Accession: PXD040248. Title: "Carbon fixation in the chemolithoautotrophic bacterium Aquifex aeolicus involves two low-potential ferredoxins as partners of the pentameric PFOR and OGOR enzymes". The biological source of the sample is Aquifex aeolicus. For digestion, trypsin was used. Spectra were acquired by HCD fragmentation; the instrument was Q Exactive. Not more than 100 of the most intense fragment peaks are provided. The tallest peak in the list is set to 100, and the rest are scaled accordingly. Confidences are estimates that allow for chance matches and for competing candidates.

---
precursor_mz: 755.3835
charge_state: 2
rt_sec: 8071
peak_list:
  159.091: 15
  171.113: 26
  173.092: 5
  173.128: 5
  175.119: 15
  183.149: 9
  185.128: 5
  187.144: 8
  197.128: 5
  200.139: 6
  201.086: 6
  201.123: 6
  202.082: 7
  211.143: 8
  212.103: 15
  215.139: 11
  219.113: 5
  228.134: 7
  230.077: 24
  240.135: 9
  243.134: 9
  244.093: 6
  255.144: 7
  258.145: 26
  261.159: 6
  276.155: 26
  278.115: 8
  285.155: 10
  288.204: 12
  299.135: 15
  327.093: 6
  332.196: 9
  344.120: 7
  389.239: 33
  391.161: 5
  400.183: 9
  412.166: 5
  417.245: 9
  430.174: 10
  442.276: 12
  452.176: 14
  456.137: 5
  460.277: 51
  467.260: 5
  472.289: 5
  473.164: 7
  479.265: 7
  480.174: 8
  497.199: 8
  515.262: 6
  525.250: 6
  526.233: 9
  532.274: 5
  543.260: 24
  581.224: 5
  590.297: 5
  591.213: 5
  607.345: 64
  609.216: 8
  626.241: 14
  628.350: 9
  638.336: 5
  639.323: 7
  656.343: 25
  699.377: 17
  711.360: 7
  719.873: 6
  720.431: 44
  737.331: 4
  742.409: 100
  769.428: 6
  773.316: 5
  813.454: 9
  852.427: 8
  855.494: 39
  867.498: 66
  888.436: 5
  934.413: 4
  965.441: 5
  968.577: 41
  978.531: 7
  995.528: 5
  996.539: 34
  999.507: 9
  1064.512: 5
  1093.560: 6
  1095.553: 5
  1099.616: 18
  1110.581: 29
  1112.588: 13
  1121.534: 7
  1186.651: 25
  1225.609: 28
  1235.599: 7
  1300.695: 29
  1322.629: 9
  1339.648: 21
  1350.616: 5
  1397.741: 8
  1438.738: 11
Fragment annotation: 276.155 y2; 389.239 y3; 460.277 y4; 607.345 y5; 720.431 y6; 867.498 y7; 996.539 y8; 1110.581 y9; 1225.609 y10; 1339.648 y11; 171.113 b2; 285.155 b3; 400.183 b4; 1121.534 b10; 258.145 y2-H2O; 978.531 y8-H2O; 1093.560 y9-NH3; 1322.629 y11-NH3; 497.199 b5-NH3; 626.241 b6-NH3; 773.316 b7-NH3; 332.196 int. LFA; 344.120 int. NDN; 391.161 int. NEF; 473.164 int. NDNE; 479.265 int. FLFA
Peptide call: GLNDNEFLFALEK (prob. 0.99)
PTMs: none
Calculated mass: 1508.7511 Da
Error: +0.9 ppm
Cleavages seen: 10 of 12
Taxon: Aquifex aeolicus
Residues whose order the peaks leave open: G1-L2, E12-K13
Probable co-eluting peptide: IPNSMLIPLDELR [z=2] - 175.119 y1; 211.143 b2; 288.204 y2; 417.245 y3; 532.274 y4; 543.260 b5; 656.343 b6; 742.409 y6; 769.428 b7; 855.494 y7; 968.577 y8; 1099.616 y9; 1186.651 y10; 1300.695 y11; 1397.741 y12